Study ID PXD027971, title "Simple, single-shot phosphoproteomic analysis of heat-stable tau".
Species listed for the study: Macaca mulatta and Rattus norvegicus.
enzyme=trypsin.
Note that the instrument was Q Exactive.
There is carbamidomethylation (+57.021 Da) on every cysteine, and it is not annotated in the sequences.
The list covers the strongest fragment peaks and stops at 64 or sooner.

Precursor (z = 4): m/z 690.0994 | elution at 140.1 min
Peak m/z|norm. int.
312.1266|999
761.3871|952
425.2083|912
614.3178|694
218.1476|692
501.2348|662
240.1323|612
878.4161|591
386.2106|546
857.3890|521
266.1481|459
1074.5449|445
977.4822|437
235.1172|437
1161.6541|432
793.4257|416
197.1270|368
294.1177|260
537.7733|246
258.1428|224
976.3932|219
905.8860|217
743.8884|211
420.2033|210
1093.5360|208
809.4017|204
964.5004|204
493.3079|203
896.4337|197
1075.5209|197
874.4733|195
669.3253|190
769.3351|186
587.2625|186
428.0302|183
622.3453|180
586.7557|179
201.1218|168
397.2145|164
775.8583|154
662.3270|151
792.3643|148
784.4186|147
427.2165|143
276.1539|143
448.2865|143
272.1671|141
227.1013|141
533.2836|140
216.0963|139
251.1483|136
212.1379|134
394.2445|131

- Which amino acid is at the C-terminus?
  K, lysine.

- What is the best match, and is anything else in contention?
  SSHLPTEVIEKPPAVPVS[Phospho]FEISDAK - confident

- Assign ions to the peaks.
  218.1476,y2
420.2033,y4
533.2836,y5
662.3270,y6
809.4017,y7
976.3932,y8
586.7557,y10^2+
312.1266,b3
425.2083,b4
964.5004,b9
1093.5360,b10
743.8884,b14^2+
793.4257,b15^2+
201.1218,y2-NH3
258.1428,y5-H2O^2+
792.3643,y7-NH3
878.4161,y8-H3PO4
977.4822,y9-H3PO4
1074.5449,y10-H3PO4
537.7733,y10-H3PO4^2+
294.1177,b3-H2O
1075.5209,b10-H2O
784.4186,b15-H2O^2+
397.2145,a4
197.1270,VP internal
251.1483,HL internal
266.1481,PPA internal
427.2165,PTEV internal
587.2625,y10^2+ 13C

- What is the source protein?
  Microtubule-associated protein 1B (EGK_16567, G7MU92, Macaca mulatta), residues 1345 to 1369; it is shared, with other genes numbering 1.